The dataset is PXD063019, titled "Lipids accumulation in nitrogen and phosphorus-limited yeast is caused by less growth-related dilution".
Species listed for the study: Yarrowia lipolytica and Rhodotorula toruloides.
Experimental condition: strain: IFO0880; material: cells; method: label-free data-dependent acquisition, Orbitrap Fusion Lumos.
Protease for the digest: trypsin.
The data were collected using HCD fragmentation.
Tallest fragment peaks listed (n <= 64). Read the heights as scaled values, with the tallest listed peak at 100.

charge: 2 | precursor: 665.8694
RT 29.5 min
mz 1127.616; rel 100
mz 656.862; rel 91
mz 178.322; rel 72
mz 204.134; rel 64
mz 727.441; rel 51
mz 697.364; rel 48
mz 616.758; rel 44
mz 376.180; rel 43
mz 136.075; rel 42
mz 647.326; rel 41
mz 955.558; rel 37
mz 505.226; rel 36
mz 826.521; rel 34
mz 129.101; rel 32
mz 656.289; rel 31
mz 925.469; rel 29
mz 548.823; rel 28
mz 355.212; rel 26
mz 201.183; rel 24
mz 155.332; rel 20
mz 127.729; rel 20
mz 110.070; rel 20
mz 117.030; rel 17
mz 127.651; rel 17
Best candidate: RTTAVVVVEGDGK (strong)
Calculated monoisotopic mass: 1329.7252 Da; Cleavages seen: 4 of 12; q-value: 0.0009; Measured neutral mass: 1329.724 Da
What each peak is:
| m/z | ion |
|---|---|
| 129.10 | y1-H2O |
| 204.13 | y2 |
| 376.18 | y4 |
| 505.23 | y5 |
| 656.86 | precursor-H2O++ |
| 727.44 | b7 |
| 826.52 | b8 |
| 955.56 | b9 |
| 1127.62 | b11 |